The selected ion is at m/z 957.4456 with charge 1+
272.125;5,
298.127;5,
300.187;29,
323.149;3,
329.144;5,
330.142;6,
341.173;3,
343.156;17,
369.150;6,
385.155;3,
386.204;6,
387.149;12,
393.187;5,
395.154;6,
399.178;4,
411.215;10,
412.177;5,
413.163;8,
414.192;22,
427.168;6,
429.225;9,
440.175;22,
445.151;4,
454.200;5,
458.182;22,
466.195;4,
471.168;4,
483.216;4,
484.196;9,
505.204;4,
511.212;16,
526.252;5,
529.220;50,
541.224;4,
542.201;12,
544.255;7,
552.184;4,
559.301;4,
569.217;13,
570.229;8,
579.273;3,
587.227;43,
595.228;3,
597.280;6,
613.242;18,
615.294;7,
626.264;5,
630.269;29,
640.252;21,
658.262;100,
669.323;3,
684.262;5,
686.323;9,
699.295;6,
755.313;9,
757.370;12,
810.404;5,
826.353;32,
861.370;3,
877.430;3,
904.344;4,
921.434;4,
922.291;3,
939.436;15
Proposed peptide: AEAAADEPAL - 0.99
Elemental formula: C40H64N10O17
Calculated monoisotopic mass: 956.4451 Da
Share of listed intensity explained: 61%
From protein: DNA-binding protein inhibitor ID-4 (ID4, P47928)
Position in protein: 53-62
Neutral mass: 956.438 Da
Peak identities:
658.262 b7
529.220 b6
826.353 b9
300.187 y3
630.269 a7
414.192 b5
640.252 b7-18
343.156 b4
511.212 b6-18
939.436 p-18
387.149 int(AADE)
757.370 y8
411.215 y4-18
686.323 y7
755.313 b8
429.225 y4
413.163 int(ADEP)
615.294 y6
544.255 y5
386.204 a5
597.280 y6-18
272.125 b3
329.144 int(AAAD)
526.252 y5-18

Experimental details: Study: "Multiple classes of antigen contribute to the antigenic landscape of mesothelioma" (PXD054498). organism=Homo sapiens. Recorded for this sample: material: pleural effusion cells; clinical group: epithelioid malignant pleural mesothelioma; extract: HLA class I peptides (W6/32 immunoprecipitation). Protease digestion: not performed. The instrument in this experiment was Bruker Daltonics timsTOF series.